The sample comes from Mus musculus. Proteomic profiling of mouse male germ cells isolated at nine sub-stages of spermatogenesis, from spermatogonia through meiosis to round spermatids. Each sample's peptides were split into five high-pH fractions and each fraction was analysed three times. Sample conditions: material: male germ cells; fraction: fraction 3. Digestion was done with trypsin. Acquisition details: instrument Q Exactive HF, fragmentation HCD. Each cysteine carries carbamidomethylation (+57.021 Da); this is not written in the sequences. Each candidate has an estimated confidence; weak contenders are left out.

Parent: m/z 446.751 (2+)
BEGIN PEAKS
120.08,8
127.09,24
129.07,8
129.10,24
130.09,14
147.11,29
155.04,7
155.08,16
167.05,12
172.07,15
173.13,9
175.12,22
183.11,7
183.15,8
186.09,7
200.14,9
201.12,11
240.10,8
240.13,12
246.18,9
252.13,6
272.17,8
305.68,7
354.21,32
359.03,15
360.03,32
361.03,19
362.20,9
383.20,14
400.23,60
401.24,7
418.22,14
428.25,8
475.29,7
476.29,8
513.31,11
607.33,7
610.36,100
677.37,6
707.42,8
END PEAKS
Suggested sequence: AGGPPLPGAR, 99%
Modifications: none | Chemical formula: C39H65N13O11 | Neutral mass: 891.487 Da | Residues the ladder does not order: A1-G2, P7-A9
Peak annotations: int. GP-28 127.09; b2 129.07; int. GP 155.08; y1 175.12; b3 186.09; int. GPP 252.13; y6(2+) 305.68; y7(2+) 354.21; y4-17 383.20; y4 400.23; y5 513.31; y6 610.36; y7 707.42